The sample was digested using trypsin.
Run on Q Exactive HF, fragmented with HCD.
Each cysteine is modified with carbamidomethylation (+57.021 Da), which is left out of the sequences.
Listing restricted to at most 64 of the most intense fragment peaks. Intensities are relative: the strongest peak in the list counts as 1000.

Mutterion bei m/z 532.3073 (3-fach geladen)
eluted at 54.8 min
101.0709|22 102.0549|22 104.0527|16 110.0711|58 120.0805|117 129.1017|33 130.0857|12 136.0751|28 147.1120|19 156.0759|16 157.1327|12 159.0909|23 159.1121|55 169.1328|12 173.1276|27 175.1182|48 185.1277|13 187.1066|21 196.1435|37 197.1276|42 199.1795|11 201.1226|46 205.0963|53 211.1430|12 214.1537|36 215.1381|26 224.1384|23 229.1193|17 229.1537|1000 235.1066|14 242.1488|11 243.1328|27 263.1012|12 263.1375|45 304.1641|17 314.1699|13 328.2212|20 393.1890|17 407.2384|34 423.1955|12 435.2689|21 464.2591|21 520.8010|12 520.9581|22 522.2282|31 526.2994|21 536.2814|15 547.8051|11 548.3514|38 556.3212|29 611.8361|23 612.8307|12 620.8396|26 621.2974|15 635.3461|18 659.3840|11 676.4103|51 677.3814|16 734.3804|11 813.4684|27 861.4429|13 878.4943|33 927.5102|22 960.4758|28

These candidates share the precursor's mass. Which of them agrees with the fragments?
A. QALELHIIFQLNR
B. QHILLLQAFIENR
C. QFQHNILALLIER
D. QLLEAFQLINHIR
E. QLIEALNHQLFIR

QLIEALNHQLFIR, option E.

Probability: 99%
Labelled peaks: a1 = 101.0709 | immonium E = 102.0549 | immonium H = 110.0711 | immonium F = 120.0805 | y1 = 175.1182 | a2 = 214.1537 | b2-H2O = 224.1384 | b2 = 242.1488 | internal-IEA = 314.1699 | y6^2 = 407.2384 | y3 = 435.2689 | y7^2 = 464.2591 | y8^2 = 520.8010 | p-H2O^3 = 526.2994 | y9-NH3^2 = 547.8051 | y4 = 548.3514 | y9^2 = 556.3212 | y10-H2O^2 = 611.8361 | y10^2 = 620.8396 | y5-NH3 = 659.3840 | y5 = 676.4103 | y11^2 = 677.3814 | y6 = 813.4684 | y7 = 927.5102